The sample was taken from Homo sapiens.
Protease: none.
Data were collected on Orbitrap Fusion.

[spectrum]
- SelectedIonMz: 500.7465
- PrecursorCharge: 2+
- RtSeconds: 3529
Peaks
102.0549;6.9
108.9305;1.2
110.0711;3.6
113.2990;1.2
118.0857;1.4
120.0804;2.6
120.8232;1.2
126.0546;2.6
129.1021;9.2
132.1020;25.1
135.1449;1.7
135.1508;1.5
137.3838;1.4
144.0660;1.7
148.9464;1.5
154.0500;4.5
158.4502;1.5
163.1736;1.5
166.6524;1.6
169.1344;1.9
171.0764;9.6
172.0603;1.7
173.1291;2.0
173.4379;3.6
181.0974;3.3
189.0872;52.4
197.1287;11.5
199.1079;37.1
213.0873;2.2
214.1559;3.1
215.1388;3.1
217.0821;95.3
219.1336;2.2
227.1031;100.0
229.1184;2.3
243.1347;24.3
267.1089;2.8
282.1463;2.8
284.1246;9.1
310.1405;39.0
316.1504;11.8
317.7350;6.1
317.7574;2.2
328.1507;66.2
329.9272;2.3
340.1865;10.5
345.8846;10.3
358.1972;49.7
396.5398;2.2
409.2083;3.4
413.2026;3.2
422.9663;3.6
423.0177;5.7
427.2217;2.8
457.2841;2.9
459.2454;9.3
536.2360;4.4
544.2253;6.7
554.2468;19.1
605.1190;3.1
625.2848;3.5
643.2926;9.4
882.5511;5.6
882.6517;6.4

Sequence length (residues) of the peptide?
9 residues long.

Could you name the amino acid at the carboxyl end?
Leucine or isoleucine (L/I)

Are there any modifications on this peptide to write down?
Modifications to report: none.

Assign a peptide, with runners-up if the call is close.
SEVPETPEI
ID confidence: 99%

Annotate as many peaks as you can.
132.1020  y1
358.1972  y3
459.2454  y4
217.0821  b2
316.1504  b3
413.2026  b4
643.2926  b6
243.1347  y2-H2O
340.1865  y3-H2O
625.2848  b6-H2O
189.0872  a2
169.1344  internal-VP-CO
181.0974  internal-TP-H2O
197.1287  internal-VP
199.1079  internal-TP
227.1031  internal-PE
229.1184  internal-EV
310.1405  internal-PET-H2O
328.1507  internal-PET
427.2217  internal-VPET
554.2468  internal-PETPE
102.0549  E immonium

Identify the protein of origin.
TRAF3-interacting protein 1 (TRAF3IP1, Q8TDR0), residues 439 to 447.